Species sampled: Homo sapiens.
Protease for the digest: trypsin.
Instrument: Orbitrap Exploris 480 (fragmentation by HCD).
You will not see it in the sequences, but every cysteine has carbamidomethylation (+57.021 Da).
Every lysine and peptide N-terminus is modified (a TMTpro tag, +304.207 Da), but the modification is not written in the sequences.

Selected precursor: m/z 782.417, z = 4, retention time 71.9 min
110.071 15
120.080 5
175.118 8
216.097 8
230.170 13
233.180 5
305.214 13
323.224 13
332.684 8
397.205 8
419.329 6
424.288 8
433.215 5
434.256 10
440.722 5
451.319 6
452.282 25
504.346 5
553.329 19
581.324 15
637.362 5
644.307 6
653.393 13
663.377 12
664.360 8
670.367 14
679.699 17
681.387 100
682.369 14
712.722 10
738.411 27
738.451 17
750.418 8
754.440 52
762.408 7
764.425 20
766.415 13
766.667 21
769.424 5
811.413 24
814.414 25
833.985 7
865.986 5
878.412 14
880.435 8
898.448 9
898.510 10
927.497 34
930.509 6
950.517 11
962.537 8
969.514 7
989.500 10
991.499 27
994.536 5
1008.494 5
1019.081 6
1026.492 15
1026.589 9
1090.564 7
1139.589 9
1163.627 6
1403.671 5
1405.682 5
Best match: EFTESQLQE[+14.0157]GKHVIGLQM[+15.9949]GSNR
Confidence in the match: moderate, 65%
Observed mass: 3125.639 Da
Ion assignments:
| m/z | ion |
|---|---|
| 175.12 | y1 |
| 433.22 | y4 |
| 878.41 | y8 |
| 991.50 | y9 |
| 1090.56 | y10 |
| 930.51 | y14 2+ |
| 994.54 | y15 2+ |
| 434.26 | b1 |
| 581.32 | b2 |
| 682.37 | b3 |
| 811.41 | b4 |
| 898.45 | b5 |
| 1139.59 | b7 |
| 950.52 | b11 2+ |
| 679.70 | b12 3+ |
| 712.72 | b13 3+ |
| 750.42 | b14 3+ |
| 769.42 | b15 3+ |
| 644.31 | y6-CH4SO |
| 814.41 | y8-CH4SO |
| 927.50 | y9-CH4SO |
| 1163.63 | y11-CH4SO |
| 898.51 | y14-CH4SO 2+ |
| 962.54 | y15-CH4SO 2+ |
| 664.36 | b3-H2O |
| 880.44 | b5-H2O |
| 1008.49 | b6-H2O |
| 553.33 | a2 |
| 766.42 | parent-CH4SO 4+ |
| 110.07 | immonium H |
| 120.08 | immonium F |
| 305.21 | cleaved tag |
| 766.67 | parent-CH4SO 4+ 13C |